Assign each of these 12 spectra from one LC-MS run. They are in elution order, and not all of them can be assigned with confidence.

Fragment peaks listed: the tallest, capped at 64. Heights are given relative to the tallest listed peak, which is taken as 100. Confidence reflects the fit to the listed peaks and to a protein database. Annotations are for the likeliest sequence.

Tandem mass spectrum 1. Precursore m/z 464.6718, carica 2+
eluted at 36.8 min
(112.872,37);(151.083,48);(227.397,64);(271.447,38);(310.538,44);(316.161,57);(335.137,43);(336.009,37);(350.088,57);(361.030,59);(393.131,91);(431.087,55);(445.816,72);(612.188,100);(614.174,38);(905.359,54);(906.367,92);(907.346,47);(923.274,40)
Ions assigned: nothing assigned
Suggested sequence: no confident match
Neutral mass: 927.329 Da

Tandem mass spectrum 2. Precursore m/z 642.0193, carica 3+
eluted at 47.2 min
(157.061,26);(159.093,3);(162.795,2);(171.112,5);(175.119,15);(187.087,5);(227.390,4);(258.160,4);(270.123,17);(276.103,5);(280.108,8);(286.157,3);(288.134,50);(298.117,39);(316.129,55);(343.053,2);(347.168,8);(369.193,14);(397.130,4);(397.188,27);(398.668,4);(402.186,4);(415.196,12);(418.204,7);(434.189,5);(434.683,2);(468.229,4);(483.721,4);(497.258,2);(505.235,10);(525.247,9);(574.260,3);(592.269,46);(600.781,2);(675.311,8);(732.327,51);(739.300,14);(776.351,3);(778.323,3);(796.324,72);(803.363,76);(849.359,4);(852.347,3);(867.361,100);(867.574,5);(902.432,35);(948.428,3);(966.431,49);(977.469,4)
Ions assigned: nothing assigned
Suggested sequence: unknown
Neutral mass: 1923.036 Da

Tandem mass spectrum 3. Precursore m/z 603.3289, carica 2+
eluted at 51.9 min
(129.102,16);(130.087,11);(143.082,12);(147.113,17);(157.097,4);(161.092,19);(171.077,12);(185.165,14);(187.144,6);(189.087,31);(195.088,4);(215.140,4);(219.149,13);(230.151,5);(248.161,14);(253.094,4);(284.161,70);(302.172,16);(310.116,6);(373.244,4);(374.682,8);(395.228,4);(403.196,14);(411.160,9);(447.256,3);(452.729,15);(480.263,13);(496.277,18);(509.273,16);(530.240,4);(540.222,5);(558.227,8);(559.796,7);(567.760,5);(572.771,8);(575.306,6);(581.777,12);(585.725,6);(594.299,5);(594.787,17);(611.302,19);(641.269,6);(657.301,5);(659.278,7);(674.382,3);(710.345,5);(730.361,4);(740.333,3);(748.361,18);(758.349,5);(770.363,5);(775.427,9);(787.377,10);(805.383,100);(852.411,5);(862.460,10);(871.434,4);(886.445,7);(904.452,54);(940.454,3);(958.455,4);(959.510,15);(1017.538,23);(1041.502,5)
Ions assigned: 147.113 -> y1 +K; 447.256 -> y4 +TAQ; 575.306 -> y5 +Q; 674.382 -> y6 +V; 775.427 -> y7 +T; 862.460 -> y8 +S; 959.510 -> y9 +P; 480.263 -> y9²⁺; 129.102 -> y1-H2O; 130.087 -> y1-NH3; 219.149 -> a2
Suggested sequence: FVPSTVQTAQK 90%
Modified residues: none
Molecular formula: C54H88N14O17
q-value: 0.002
Species: Streptococcus pneumoniae
Neutral mass: 1204.643 Da
Probably co-isolated: STLVGHDTFTK/2 at m/z 603.31, with 189.087 -> b2; 248.161 -> y2; 302.172 -> b3; 395.228 -> y3; 496.277 -> y4; 611.302 -> y5; 710.345 -> b7; 748.361 -> y6; 805.383 -> y7; 904.452 -> y8; 958.455 -> b9; 1017.538 -> y9

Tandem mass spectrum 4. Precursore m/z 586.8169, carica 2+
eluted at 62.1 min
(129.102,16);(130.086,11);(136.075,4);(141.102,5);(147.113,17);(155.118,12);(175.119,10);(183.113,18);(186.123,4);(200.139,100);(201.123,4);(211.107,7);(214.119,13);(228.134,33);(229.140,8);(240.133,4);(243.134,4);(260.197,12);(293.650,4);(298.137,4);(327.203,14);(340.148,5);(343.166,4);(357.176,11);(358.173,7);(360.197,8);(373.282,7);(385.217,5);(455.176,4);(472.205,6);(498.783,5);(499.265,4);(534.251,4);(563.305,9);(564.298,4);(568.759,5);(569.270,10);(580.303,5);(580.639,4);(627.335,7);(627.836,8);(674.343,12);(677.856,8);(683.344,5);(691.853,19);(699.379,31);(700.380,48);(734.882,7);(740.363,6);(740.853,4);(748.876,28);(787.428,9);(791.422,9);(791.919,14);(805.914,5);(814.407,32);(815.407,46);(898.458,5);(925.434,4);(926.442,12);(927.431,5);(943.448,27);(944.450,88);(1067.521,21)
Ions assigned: 147.113 -> y1 +K; 674.343 -> y6; 787.428 -> y7 +L; 129.102 -> y1-H2O; 130.086 -> y1-NH3; 385.217 -> y7-H2O²⁺; 898.458 -> y8-NH3; 498.783 -> y9-H2O²⁺; 499.265 -> y9-NH3²⁺; 240.133 -> b3-H2O
Suggested sequence: ASVQLGLNENK 70%
Neutral mass: 1171.619 Da

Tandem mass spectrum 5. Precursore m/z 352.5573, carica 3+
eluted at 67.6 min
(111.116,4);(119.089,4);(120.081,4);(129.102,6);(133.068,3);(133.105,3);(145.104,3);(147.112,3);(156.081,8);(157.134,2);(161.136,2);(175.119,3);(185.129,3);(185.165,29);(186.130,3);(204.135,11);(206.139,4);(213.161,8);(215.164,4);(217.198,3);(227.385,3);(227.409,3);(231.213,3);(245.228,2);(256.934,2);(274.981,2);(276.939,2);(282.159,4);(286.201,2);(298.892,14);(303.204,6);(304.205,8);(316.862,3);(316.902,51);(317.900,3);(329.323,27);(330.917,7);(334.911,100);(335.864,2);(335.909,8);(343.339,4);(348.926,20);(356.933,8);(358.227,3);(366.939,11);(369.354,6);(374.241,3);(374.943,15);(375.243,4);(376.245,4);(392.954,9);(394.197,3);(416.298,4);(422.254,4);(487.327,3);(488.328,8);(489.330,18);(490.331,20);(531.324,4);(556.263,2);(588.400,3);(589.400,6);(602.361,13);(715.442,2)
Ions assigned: 175.119 -> y1 +R; 416.298 -> y3 +IK; 531.324 -> y4 +D; 602.361 -> y5 +A; 715.442 -> y6 +L; 358.227 -> y6²⁺; 422.254 -> y8²⁺ +GA; 213.161 -> b2 +LV; 185.165 -> a2
Suggested sequence: LVGALADIKR 85%
Modified residues: none
Molecular formula: C47H86N14O13
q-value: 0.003
Species: Streptococcus pneumoniae
Neutral mass: 1054.650 Da

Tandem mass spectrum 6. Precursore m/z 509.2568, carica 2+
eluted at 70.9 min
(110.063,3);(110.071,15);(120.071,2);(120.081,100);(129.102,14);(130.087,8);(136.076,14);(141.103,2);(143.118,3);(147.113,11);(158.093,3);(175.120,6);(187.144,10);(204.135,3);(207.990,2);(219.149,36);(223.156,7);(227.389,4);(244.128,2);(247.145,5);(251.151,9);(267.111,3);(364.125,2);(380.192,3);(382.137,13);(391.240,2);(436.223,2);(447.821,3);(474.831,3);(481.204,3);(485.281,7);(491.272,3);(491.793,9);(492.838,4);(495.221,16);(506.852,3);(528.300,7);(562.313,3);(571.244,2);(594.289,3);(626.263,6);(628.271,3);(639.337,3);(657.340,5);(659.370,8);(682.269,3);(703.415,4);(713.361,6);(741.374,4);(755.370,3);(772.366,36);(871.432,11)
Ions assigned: nothing assigned
Suggested sequence: unassigned
Neutral mass: 1016.499 Da

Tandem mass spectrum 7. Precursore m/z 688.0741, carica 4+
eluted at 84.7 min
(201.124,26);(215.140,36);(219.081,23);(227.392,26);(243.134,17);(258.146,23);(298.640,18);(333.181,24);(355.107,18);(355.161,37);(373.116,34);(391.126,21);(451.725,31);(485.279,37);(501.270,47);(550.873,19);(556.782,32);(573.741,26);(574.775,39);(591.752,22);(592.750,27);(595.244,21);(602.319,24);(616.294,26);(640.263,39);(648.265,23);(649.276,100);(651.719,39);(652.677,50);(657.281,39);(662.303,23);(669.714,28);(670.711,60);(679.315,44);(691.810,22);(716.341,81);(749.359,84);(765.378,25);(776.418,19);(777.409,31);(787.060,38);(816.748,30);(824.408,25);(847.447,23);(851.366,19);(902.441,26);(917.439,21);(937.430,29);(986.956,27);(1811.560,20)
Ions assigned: 501.270 -> y4; 602.319 -> y5 +T; 765.378 -> y6 +Y; 902.441 -> y7 +H; 451.725 -> y7²⁺; 662.303 -> y10²⁺ +EYE; 716.341 -> y18³⁺; 749.359 -> y19³⁺ +V; 787.060 -> y20³⁺ +L; 391.126 -> b4; 917.439 -> b9; 258.146 -> y2-NH3; 373.116 -> b4-H2O; 355.161 -> int(PEQ)
Suggested sequence: GDMSLVGTRPPTVDEYEHYTPEQK 90%
Modified residues: none
Molecular formula: C119H181N31O42S
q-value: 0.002
Species: Streptococcus pneumoniae
Neutral mass: 2748.267 Da

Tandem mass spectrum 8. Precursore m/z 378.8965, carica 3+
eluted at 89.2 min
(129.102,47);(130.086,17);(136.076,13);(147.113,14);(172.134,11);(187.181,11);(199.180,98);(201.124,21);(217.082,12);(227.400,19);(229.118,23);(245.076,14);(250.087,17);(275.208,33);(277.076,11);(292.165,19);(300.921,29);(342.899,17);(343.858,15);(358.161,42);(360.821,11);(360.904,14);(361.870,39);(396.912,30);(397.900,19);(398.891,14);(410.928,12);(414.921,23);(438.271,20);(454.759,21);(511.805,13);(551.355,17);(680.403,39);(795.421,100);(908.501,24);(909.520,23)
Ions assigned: 147.113 -> y1 +K; 275.208 -> y2 +K; 438.271 -> y3 +Y; 551.355 -> y4 +L; 680.403 -> y5 +E; 795.421 -> y6 +D; 908.501 -> y7 +L; 454.759 -> y7²⁺; 129.102 -> y1-H2O; 130.086 -> y1-NH3; 199.180 -> a2; 201.124 -> int(LD-CO); 217.082 -> int(DE-CO); 229.118 -> int(LD); 245.076 -> int(DE); 292.165 -> int(YK); 358.161 -> int(LDE); 136.076 -> imm Y
Suggested sequence: LILDELYKK 99%
Modified residues: none
Molecular formula: C54H91N11O15
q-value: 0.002
Species: Streptococcus pneumoniae
Neutral mass: 1133.668 Da

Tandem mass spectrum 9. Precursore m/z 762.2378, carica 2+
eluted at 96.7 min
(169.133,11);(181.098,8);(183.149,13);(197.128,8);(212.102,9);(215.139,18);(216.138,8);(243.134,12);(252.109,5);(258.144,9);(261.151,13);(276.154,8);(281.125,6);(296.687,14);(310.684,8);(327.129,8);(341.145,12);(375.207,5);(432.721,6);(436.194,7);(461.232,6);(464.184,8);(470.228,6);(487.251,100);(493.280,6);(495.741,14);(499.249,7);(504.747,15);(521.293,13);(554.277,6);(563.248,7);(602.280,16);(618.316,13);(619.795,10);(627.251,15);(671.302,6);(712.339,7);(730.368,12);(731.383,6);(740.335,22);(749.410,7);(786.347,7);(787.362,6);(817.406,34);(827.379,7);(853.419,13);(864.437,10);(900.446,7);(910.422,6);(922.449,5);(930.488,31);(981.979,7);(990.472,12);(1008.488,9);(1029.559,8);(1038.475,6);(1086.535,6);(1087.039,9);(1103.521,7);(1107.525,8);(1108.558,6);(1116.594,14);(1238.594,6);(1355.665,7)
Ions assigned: nothing assigned
Suggested sequence: unassigned
Neutral mass: 1522.461 Da

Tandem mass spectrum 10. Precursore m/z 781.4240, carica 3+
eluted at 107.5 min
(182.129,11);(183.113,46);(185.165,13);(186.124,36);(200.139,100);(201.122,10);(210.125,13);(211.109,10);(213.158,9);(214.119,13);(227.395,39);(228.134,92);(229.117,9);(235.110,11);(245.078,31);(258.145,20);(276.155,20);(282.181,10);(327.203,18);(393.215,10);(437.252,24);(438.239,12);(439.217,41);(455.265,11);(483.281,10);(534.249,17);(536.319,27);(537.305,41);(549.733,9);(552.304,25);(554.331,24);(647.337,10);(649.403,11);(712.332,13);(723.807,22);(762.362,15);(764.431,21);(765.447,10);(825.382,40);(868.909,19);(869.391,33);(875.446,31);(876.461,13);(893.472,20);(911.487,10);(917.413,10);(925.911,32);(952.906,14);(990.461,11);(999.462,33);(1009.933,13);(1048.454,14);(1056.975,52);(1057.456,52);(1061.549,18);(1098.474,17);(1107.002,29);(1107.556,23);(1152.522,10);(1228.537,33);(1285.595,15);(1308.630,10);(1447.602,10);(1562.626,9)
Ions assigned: 534.249 -> y5; 647.337 -> y6 +I; 762.362 -> y7 +D; 875.446 -> y8 +L; 1061.549 -> y10 +SV; 228.134 -> b2 +NL; 765.447 -> b7; 210.125 -> b2-H2O; 211.109 -> b2-NH3; 200.139 -> a2; 258.145 -> int(ASV)
Suggested sequence: NLPNVKVATATTASVLDIANSDK 90%
Modified residues: none
Molecular formula: C100H172N28O36
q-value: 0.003
Species: Streptococcus pneumoniae
Neutral mass: 2341.250 Da
Probably co-isolated: QVINVIDEVDFNSPEDRHSFNDIYEK/4 at m/z 781.37, with 276.155 -> y2; 439.217 -> y3; 552.304 -> y4; 554.331 -> b5; 911.487 -> b8; 1308.630 -> y10

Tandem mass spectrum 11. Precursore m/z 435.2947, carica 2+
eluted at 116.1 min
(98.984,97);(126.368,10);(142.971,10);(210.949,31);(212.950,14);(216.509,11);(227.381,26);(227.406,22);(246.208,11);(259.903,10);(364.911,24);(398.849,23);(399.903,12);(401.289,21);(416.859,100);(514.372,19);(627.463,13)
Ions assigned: 401.289 -> y3 +LLR; 514.372 -> y4 +L; 627.463 -> y5 +L
Suggested sequence: ELLLLLR 80%
Neutral mass: 868.575 Da

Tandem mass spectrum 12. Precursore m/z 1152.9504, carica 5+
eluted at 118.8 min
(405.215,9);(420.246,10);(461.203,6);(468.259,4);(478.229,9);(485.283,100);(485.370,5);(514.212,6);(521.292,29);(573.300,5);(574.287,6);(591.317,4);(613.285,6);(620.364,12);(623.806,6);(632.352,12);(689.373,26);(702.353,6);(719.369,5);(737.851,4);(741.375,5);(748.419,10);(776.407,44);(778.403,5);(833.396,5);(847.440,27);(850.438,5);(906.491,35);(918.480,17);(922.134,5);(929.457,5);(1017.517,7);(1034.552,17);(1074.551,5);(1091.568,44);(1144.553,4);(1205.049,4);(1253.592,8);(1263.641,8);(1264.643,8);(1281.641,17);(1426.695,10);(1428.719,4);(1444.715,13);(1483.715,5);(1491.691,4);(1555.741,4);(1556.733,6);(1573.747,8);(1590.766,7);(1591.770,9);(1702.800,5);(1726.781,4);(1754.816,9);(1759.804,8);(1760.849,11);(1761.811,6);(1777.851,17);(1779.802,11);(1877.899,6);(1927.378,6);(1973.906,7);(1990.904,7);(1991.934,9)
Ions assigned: nothing assigned
Suggested sequence: unidentified
Neutral mass: 5759.716 Da

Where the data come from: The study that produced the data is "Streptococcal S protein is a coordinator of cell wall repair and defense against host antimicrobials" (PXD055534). The sample derives from Streptococcus pneumoniae D39. Conditions of this sample: strain: D39; material: cell lysate; medium: C+Y medium; time: exponential phase (OD600 0.2); extract: GFP-Trap pull-down. Proteins were cut into peptides with trypsin. Run on Orbitrap Exploris 480.